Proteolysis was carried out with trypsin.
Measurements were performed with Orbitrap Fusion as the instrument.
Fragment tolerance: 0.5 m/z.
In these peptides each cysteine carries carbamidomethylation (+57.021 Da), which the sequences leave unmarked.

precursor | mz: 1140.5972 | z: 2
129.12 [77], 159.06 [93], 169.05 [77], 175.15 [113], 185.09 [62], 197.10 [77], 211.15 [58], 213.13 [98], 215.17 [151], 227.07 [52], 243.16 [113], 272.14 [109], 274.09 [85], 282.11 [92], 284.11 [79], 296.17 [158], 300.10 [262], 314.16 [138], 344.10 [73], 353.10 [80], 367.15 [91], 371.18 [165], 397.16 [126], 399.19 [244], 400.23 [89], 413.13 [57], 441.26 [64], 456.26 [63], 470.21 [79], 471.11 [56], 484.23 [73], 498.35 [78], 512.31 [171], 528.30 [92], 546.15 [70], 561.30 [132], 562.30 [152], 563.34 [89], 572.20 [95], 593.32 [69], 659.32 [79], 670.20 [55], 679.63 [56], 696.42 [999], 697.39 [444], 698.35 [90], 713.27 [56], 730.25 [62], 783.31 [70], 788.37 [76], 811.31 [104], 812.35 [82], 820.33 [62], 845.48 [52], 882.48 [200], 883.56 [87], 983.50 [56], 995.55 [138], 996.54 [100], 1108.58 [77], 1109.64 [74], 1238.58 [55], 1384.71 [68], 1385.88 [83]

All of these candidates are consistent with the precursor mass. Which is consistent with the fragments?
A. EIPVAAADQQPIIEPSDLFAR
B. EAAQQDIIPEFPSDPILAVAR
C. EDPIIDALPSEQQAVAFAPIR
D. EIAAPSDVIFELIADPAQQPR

EIAAPSDVIFELIADPAQQPR, choice D.

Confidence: 0.99
Annotated peaks:
175.15 → y1
215.17 → a2
243.16 → b2
272.14 → y2
296.17 → b3-H2O
314.16 → b3
367.15 → b4-H2O
400.23 → y3
528.30 → y4
696.42 → y6
697.39 → y6 isotope
783.31 → b8
811.31 → y7
882.48 → y8
883.56 → y8 isotope
995.55 → y9
996.54 → y9 isotope
1108.58 → y10
1384.71 → y12